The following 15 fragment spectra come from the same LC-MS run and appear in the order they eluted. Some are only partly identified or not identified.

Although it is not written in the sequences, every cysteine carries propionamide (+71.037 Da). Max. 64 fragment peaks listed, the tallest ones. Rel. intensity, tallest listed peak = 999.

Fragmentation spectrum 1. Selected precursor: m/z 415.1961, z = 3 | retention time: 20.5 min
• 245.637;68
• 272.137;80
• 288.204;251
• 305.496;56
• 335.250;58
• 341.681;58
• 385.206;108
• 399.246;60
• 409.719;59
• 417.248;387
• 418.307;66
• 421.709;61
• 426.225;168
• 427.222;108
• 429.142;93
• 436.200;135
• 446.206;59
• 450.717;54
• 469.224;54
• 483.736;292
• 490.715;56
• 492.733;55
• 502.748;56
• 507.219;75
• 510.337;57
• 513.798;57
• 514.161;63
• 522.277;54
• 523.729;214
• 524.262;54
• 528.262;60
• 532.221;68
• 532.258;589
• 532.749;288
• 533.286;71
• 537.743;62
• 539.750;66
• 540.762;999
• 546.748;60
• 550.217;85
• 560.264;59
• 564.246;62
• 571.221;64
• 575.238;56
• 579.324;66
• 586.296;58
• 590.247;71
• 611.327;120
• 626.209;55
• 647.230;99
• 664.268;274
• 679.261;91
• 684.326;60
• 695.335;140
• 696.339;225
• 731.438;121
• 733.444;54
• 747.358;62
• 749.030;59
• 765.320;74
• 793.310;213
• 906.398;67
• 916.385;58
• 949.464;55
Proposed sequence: YNDRYDEIR, very high, 99%
Mass error: +2.9 ppm | Measured neutral mass: 1242.566 Da
Identified fragments: 288.204: y2, 417.248: y3, 426.225: y6++, 483.736: y7++, 532.221: b4-NH3, 540.762: y8++, 564.246: int(RYDE), 695.335: y5

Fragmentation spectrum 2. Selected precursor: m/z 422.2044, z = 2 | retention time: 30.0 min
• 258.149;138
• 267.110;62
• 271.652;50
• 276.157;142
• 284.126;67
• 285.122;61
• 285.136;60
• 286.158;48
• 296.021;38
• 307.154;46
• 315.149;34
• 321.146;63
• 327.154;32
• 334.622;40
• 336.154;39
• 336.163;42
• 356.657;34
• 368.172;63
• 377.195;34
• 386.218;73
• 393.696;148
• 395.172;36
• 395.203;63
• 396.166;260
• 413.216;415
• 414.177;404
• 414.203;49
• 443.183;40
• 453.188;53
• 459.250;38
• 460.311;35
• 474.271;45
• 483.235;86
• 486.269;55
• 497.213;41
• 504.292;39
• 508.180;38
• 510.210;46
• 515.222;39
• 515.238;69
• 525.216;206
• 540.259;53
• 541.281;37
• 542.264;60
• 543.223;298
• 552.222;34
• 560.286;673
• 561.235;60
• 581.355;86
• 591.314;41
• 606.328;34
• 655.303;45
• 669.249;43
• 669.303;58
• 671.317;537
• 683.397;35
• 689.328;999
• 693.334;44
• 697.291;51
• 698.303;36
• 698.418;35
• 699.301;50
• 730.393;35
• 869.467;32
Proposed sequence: GPEFHEK, very high, 99%
Mass error: +2.3 ppm | Measured neutral mass: 842.394 Da
Identified fragments: 258.149: y2-H2O, 267.110: int(HE), 276.157: y2, 284.126: b3, 285.136: int(FH), 336.163: y5-H2O++, 393.696: y6++, 395.203: y3-H2O, 396.166: int(EFH-H2O), 413.216: y3, 414.177: int(EFH), 543.223: int(EFHE), 560.286: y4, 669.303: a6, 671.317: y5-H2O, 689.328: y5, 697.291: b6

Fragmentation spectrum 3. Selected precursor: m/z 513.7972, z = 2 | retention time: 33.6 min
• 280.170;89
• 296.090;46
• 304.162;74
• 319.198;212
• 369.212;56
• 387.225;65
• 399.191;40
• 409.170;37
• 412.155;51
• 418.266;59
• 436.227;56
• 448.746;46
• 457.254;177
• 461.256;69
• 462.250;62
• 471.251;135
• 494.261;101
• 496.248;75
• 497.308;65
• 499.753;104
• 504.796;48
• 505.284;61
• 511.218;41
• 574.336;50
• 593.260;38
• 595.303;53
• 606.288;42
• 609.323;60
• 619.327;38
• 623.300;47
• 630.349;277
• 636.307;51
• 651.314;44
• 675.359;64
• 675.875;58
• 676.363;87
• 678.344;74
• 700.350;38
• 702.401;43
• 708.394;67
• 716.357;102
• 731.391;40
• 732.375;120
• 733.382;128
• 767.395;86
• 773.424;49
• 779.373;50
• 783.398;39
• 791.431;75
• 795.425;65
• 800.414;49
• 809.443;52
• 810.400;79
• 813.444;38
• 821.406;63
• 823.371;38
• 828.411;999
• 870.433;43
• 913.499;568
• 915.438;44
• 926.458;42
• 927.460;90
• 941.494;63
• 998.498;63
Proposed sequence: LLS[-18.0106]TDPVTAK, moderate, 75%; LLST[-18.0106]DPVTAK, very low, 15%
Too few site-determining ions to place the modification firmly.
Measured neutral mass: 1025.580 Da
Identified fragments (top candidate): 319.198: y3, 369.212: int(PVTA), 399.191: int(LS[-18.0106]TD), 418.266: y4, 457.254: y9++, 494.261: b5-H2O, 497.308: y5-H2O, 504.796: parent-H2O++, 505.284: parent-NH3++, 609.323: b6, 630.349: y6, 708.394: b7, 731.391: y7, 791.431: b8-H2O, 800.414: y8, 809.443: b8, 913.499: y9

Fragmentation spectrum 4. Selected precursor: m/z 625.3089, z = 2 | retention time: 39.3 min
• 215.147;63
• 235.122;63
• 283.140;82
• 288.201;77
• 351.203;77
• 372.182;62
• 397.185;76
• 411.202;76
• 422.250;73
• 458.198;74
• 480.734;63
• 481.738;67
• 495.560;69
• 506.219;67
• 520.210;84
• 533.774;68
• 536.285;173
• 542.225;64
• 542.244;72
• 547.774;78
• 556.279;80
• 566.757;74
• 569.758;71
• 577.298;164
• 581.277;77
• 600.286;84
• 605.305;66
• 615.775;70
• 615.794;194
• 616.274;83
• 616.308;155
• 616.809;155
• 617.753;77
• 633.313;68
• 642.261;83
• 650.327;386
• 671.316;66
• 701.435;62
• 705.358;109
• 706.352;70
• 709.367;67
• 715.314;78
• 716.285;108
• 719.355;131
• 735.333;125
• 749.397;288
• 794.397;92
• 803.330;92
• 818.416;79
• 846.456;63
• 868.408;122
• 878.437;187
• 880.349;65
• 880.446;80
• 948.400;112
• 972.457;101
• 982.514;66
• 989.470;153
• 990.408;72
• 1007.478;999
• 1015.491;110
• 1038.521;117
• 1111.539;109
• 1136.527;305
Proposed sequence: LEEEVNNFQK, very high, 99%
Mass error: +3.7 ppm | Measured neutral mass: 1248.603 Da
Identified fragments: 372.182: b3, 536.285: y4, 600.286: b5, 616.308: parent-H2O++, 616.809: parent-H2O++ isotope, 650.327: y5, 749.397: y6, 878.437: y7, 989.470: y8-H2O, 1007.478: y8, 1136.527: y9

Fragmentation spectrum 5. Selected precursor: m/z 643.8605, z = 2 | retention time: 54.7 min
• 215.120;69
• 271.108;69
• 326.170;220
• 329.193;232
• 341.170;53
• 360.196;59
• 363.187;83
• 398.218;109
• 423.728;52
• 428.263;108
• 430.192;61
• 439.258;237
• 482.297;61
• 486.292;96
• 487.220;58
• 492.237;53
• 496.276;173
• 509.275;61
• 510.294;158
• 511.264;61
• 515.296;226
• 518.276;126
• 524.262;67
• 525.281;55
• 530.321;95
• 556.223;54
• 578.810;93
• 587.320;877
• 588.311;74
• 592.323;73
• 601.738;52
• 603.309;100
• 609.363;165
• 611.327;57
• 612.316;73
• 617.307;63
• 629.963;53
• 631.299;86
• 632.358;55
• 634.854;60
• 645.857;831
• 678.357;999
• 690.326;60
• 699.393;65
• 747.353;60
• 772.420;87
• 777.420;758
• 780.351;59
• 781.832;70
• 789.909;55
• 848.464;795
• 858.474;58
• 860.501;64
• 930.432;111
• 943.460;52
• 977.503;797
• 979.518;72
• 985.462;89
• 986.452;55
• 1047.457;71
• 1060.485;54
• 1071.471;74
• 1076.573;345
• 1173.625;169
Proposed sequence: LPVEAVYSVPGR, very high, 99%
Mass error: +2.6 ppm | Measured neutral mass: 1285.706 Da
Identified fragments: 326.170: int(PVE), 329.193: y3, 428.263: y4, 439.258: b4, 482.297: a5, 496.276: int(PVEAV), 510.294: b5, 515.296: y5, 578.810: y11-NH3++, 587.320: y11++, 609.363: b6, 634.854: parent-H2O++, 678.357: y6, 772.420: b7, 777.420: y7, 848.464: y8, 977.503: y9, 1076.573: y10, 1173.625: y11

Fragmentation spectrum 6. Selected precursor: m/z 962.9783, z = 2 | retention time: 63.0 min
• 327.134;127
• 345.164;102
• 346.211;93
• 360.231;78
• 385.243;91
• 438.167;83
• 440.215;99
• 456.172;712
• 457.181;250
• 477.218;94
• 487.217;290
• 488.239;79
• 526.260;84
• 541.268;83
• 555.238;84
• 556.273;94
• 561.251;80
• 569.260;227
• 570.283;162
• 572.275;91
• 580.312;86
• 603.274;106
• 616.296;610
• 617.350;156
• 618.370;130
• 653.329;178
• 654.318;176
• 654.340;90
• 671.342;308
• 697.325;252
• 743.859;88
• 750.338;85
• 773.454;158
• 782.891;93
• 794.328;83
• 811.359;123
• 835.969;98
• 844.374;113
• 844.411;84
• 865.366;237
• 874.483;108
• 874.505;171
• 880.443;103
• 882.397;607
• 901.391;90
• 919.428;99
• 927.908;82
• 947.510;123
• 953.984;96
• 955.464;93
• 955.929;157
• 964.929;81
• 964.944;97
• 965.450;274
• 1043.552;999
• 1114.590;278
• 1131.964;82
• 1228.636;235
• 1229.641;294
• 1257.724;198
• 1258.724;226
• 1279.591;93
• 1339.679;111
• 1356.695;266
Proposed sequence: YYEIQNAPEQACLLAK, high, 90%
Mass error: +1.0 ppm | Measured neutral mass: 1923.942 Da
Identified fragments: 327.134: b2, 438.167: b3-H2O, 456.172: b3, 541.268: a4, 569.260: b4, 618.370: y5, 697.325: b5, 794.328: b6-NH3, 811.359: b6, 865.366: b7-NH3, 882.397: b7, 1043.552: y9, 1114.590: y10, 1228.636: y11, 1229.641: y11 isotope, 1339.679: y12-NH3, 1356.695: y12

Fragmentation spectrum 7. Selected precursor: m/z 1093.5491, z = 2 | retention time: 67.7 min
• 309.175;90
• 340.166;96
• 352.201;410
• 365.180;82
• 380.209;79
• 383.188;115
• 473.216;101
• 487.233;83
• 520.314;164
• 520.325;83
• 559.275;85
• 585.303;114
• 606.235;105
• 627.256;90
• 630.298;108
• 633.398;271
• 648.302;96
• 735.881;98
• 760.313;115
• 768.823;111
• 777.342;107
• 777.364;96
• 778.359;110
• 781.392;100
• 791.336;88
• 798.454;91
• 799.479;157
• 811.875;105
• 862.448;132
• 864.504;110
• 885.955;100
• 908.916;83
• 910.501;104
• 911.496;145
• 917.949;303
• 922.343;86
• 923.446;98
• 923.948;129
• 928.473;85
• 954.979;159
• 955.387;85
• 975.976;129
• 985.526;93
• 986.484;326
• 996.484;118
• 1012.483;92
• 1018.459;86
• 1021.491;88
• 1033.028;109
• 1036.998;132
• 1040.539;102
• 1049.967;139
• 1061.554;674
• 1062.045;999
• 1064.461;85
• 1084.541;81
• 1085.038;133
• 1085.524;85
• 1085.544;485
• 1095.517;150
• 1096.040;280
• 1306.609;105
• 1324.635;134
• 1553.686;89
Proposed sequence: ITHPNFNGNTLDNDIM[+15.9949]LIK, moderate, 75%; something unlisted, very low, 25%
Measured neutral mass: 2185.084 Da
Identified fragments: 352.201: b3, 520.314: y4, 633.398: y5, 777.342: b14++, 885.955: y16-CH4SO++, 917.949: y16++, 986.484: y17++, 1036.998: y18++, 1084.541: parent-H2O++, 1085.038: parent-NH3++, 1306.609: b12-H2O, 1324.635: b12, 1553.686: b14

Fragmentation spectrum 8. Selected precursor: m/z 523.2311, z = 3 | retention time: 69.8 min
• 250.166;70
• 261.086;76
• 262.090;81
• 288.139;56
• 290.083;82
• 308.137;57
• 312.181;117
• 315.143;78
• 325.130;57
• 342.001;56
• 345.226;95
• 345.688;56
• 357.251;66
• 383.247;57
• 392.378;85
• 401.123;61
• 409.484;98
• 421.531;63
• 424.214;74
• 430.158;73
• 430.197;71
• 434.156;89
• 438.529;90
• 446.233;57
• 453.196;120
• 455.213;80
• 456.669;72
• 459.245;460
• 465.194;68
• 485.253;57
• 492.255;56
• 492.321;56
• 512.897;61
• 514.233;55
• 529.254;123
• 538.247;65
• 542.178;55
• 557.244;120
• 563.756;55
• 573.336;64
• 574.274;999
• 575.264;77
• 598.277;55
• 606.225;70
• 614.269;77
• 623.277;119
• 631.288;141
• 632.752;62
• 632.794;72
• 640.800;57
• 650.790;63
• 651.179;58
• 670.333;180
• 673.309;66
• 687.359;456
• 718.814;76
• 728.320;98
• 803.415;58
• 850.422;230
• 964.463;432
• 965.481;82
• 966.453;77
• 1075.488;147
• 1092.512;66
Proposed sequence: N[+0.9840]CWQNYLDFHR, very high, 98%
Mass error: +2.6 ppm | Measured neutral mass: 1566.671 Da
Identified fragments: 262.090: a2, 290.083: b2, 312.181: y2, 315.143: int(WQ), 459.245: y3, 538.247: y8-NH3++, 557.244: y4-NH3, 574.274: y4, 631.288: y9-NH3++, 670.333: y5-NH3, 687.359: y5, 850.422: y6, 964.463: y7, 1075.488: y8-NH3, 1092.512: y8

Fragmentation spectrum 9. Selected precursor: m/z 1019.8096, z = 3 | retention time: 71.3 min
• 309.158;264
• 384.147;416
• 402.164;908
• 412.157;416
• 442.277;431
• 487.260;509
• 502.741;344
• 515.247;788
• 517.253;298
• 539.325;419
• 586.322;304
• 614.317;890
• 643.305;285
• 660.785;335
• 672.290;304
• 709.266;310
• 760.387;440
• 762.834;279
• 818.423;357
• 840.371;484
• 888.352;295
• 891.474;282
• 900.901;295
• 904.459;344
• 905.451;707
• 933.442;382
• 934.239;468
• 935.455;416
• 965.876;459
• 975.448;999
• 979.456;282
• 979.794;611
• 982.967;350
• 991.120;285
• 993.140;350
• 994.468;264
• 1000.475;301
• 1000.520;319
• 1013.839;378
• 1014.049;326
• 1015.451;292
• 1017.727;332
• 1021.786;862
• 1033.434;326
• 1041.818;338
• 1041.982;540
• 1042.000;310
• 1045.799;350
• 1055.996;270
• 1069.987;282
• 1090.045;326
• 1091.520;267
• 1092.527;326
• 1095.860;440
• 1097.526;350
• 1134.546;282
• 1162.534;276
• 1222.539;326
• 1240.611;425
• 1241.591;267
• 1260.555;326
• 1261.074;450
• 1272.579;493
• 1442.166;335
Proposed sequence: SGDAAIVDM[+15.9949]VPGKPM[+31.9898]CVESFSDYPPLGR, very low, 35%; something unlisted, moderate, 65%
Measured neutral mass: 3056.407 Da
Identified fragments: 384.147: b5-H2O, 402.164: b5, 442.277: y4, 515.247: b6, 517.253: y9-H2O++, 539.325: y5, 586.322: a7, 614.317: b7, 900.901: y15++, 904.459: y8, 933.442: y25+++, 975.448: b10, 1041.982: y18++, 1091.520: y19++, 1222.539: y21++, 1442.166: b27++

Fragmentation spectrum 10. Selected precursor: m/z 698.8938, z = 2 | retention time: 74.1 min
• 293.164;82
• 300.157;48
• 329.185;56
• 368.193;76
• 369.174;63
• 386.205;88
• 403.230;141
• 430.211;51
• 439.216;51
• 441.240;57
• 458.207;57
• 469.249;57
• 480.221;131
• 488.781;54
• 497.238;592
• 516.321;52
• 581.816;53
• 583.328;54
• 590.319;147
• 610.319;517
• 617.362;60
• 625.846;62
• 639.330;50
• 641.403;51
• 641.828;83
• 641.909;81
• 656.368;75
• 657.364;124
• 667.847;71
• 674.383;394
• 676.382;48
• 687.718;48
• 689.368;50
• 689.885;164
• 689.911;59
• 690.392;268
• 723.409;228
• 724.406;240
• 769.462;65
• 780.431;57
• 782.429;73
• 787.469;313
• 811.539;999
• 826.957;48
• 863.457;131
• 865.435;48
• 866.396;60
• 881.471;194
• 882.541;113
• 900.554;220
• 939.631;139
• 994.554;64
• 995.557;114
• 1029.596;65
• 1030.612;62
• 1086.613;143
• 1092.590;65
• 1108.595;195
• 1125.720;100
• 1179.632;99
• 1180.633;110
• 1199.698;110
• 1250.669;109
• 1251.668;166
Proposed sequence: QS[-18.0106]LGELIGTLNAAK, high, 85%; something unlisted, very low, 15%
Mass error: +0.6 ppm | Measured neutral mass: 1395.773 Da
Identified fragments: 293.164: b3-H2O, 300.157: int(LGE), 329.185: y7-NH3++, 368.193: b4, 369.174: int(S[-18.0106]LGE), 386.205: y4-NH3, 403.230: y4, 497.238: b5, 516.321: y5, 610.319: b6, 617.362: y6, 656.368: y7-H2O, 657.364: y7-NH3, 674.383: y7, 689.885: parent-H2O++, 690.392: parent-H2O++ isotope, 723.409: b7, 769.462: y8-H2O, 780.431: b8, 787.469: y8, 863.457: b9-H2O, 881.471: b9, 882.541: y9-H2O, 900.554: y9, 994.554: b10, 1029.596: y10, 1086.613: y11, 1108.595: b11, 1179.632: b12, 1180.633: b12 isotope, 1199.698: y12, 1250.669: b13, 1251.668: b13 isotope

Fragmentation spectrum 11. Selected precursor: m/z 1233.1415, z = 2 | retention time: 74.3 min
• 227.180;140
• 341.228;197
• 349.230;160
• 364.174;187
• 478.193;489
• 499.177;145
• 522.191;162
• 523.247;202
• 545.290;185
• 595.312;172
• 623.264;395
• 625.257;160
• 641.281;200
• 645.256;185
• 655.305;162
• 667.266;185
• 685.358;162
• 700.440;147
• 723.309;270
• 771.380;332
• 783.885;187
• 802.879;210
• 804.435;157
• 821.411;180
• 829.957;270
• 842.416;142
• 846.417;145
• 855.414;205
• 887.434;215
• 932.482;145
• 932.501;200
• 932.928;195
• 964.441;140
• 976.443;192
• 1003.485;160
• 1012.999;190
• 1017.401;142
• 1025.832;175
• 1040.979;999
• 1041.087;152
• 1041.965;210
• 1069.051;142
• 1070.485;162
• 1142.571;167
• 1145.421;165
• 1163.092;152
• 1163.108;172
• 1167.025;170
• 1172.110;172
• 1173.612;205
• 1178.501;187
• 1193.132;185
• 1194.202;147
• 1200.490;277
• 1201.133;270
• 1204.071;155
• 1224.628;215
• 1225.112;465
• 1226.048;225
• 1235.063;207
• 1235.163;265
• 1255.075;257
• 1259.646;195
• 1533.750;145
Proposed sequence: unknown
Measured neutral mass: 2464.268 Da

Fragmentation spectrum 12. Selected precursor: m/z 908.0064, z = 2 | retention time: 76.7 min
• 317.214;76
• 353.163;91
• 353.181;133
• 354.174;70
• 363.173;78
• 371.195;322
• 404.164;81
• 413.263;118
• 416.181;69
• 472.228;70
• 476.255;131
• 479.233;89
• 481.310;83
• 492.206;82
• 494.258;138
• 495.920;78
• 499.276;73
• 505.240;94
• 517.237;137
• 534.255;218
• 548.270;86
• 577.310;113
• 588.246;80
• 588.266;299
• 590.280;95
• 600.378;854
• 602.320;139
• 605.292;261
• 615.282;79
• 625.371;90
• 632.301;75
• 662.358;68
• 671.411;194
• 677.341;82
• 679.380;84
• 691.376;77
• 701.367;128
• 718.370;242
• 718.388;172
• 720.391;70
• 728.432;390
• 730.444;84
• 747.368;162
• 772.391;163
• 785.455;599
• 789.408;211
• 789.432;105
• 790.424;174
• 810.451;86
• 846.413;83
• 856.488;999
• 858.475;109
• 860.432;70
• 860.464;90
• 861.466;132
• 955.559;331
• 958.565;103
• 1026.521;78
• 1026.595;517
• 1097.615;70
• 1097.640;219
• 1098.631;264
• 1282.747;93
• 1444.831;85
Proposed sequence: QIEYALAAVAGGAPSVGIK, very high, 99%
Mass error: +2.4 ppm | Measured neutral mass: 1813.998 Da
Identified fragments: 317.214: y3, 353.181: b3-H2O, 371.195: b3, 517.237: b4-NH3, 534.255: b4, 588.266: b5-NH3, 600.378: y6, 605.292: b5, 671.411: y7, 718.370: b6, 728.432: y8, 772.391: b7-NH3, 785.455: y9, 789.408: b7, 856.488: y10, 860.464: b8, 955.559: y11, 1026.595: y12, 1097.640: y13, 1444.831: y16

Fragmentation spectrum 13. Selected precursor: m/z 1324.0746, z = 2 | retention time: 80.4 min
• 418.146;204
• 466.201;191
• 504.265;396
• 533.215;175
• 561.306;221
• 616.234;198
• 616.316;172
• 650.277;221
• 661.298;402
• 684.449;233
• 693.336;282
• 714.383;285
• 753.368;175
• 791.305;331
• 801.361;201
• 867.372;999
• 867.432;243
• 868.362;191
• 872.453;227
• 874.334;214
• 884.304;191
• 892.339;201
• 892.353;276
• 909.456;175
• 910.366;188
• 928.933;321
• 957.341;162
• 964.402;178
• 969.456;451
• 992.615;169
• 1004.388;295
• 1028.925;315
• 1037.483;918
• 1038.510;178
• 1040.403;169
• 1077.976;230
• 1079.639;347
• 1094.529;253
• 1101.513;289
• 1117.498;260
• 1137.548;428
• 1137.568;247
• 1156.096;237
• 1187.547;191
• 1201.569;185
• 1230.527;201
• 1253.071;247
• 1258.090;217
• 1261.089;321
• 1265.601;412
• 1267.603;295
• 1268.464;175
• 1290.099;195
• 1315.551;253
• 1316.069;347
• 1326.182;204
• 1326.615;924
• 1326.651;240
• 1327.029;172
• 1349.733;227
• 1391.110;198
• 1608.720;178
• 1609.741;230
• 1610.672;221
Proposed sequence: ESFEGQMTEDN[+0.9840]IEVGICNEAGFR, moderate, 65%; something unlisted, very low, 35%
Measured neutral mass: 2646.135 Da
Identified fragments: 693.336: y6, 791.305: b7-H2O, 867.372: y7, 892.353: b8-H2O, 910.366: b8, 1037.483: y9, 1077.976: y19++, 1265.601: y11, 1315.551: parent-NH3++, 1608.720: y14, 1610.672: b14

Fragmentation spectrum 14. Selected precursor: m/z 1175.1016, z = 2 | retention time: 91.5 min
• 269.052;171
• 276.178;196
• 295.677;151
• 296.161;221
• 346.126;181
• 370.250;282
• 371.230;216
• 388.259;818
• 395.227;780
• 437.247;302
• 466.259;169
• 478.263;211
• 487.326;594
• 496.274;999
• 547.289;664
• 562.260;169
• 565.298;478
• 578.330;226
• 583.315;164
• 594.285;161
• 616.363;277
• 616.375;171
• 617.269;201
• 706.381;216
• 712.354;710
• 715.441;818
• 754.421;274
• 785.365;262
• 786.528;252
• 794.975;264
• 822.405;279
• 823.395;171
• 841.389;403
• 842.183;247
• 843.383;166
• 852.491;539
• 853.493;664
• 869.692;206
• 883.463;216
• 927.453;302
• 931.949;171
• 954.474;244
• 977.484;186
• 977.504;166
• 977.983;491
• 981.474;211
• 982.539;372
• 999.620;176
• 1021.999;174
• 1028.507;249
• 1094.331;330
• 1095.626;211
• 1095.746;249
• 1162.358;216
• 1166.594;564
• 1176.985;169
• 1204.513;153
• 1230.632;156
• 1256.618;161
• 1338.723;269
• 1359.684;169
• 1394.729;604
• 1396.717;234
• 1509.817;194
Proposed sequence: no peptide assigned
Measured neutral mass: 2348.189 Da

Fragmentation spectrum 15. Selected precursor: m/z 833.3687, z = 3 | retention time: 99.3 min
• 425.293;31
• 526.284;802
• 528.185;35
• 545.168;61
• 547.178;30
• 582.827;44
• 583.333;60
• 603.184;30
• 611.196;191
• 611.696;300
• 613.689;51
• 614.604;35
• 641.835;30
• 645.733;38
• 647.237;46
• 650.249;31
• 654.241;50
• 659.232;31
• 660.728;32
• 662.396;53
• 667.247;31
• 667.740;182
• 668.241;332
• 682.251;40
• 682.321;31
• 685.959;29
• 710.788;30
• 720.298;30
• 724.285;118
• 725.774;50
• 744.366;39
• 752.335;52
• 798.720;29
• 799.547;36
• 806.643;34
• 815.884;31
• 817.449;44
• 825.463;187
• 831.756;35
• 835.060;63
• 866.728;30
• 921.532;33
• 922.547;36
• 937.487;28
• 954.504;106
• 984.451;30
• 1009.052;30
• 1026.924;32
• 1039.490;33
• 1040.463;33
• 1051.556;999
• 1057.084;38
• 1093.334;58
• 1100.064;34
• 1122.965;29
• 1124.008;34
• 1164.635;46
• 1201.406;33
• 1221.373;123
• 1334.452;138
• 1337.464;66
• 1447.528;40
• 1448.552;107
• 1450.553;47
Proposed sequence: VFIM[+15.9949]DNCEELIPEYLNFIR with an iron(III) ion in place of three protons (+52.911 Da) (unlocalised), low, 40%; something unlisted, low, 60%
Measured neutral mass: 2497.084 Da
Identified fragments: 526.284: y8++, 547.178: int(NCEE), 582.827: y9++, 583.333: y9++ isotope, 662.396: y5, 825.463: y6, 937.487: y7-NH3, 954.504: y7, 1051.556: y8, 1164.635: y9, 1221.373: b9, 1334.452: b10, 1447.528: b11

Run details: In terms of species, the sample is from Homo sapiens. Proteins were subjected to digestion with trypsin. The instrument in this experiment was timsTOF Pro.